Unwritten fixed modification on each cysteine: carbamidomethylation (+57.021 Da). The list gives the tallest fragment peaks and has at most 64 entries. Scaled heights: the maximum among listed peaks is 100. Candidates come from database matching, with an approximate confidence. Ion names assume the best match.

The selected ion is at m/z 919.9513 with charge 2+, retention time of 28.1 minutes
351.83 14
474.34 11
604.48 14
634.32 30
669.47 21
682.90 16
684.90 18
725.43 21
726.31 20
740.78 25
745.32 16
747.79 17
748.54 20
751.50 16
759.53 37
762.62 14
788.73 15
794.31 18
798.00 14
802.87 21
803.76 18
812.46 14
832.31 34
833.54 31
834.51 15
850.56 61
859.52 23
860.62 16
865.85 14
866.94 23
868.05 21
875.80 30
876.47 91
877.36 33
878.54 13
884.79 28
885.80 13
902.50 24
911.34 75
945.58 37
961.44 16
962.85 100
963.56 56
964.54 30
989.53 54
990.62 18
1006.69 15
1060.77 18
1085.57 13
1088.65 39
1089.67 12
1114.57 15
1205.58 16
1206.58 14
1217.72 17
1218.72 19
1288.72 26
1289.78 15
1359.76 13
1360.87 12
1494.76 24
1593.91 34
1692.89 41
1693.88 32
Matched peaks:
876.47 y_7+
911.34 prec-H2O++
850.56 b_9+
963.56 b_10+
989.53 y_8+
1692.89 b_16+
1088.65 y_9+
945.58 b_10-H2O+
759.53 y_14++
1593.91 b_15+
877.36 y_7+ iso1
1693.88 b_16+ iso1
634.32 y_5+
964.54 b_10+ iso1
884.79 y_16++
1288.72 y_11+
1494.76 b_14+
859.52 y_7-NH3+
802.87 y_15++
990.62 y_8+ iso1
1217.72 y_10+
860.62 y_7-NH3+ iso1
1205.58 b_12+
751.50 b_8+
745.32 y_6-NH3+
1289.78 y_11+ iso1
604.48 b_7-H2O+
1206.58 b_12+ iso1
1359.76 y_12+
1089.67 y_9+ iso1
1360.87 y_12+ iso1
474.34 y_4+
Best candidate: AYSGTAAEVLNQCEVVK (confidence 99%)
Modifications: only the fixed ones
Mass error: +0.0 ppm
Explained intensity: 59%
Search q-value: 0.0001

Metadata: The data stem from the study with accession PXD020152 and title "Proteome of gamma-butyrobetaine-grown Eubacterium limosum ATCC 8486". Species sampled: Eubacterium limosum. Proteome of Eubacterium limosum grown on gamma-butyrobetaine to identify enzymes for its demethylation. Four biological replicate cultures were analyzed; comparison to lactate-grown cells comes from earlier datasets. Sample conditions: strain: ATCC 8486; genome: CP019962.1; material: cells; treatment: gamma-butyrobetaine as growth substrate; dose: 50 mM; medium: defined anaerobic low salt medium. Digestion enzyme: trypsin. The instrument used was Orbitrap Fusion. Expect fragment mass errors of up to 0.5 m/z.